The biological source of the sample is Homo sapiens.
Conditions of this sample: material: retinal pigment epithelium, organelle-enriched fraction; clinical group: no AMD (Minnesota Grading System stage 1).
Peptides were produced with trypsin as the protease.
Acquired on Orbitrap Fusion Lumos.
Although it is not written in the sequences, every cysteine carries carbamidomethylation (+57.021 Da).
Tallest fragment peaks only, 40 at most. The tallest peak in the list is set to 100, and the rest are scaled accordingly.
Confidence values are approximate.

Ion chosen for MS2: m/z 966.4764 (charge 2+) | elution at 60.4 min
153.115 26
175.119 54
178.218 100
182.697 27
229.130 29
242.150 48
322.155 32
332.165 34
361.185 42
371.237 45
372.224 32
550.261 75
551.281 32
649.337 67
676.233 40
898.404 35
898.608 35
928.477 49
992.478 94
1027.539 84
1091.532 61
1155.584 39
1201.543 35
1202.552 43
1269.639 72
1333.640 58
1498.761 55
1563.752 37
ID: LQQTQNQVDEVVDIM[+15.9949]R
Estimated probability: 99%
Modifications: oxidation on M15 | Elemental formula: C79H134N24O30S | Calculated mass: 1930.9418 Da | Explained intensity: 57% | Backbone bonds with an ion: 8 of 15 | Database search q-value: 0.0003 | Source protein: Vesicle-associated membrane protein 3 (VAMP3, Q15836) | Taxon: Homo sapiens | Observed mass: 1930.938 Da
Ions assigned: 175.119 y1 +R, 322.155 y2 +M[+15.9949], 550.261 y4 +DI, 649.337 y5 +V, 992.478 y8 +DEV, 1091.532 y9 +V, 1333.640 y11 +NQ, 242.150 b2 +LQ, 371.237 y3-CH4SO, 928.477 y8-CH4SO, 1027.539 y9-CH4SO, 1202.552 y10-NH3, 1269.639 y11-CH4SO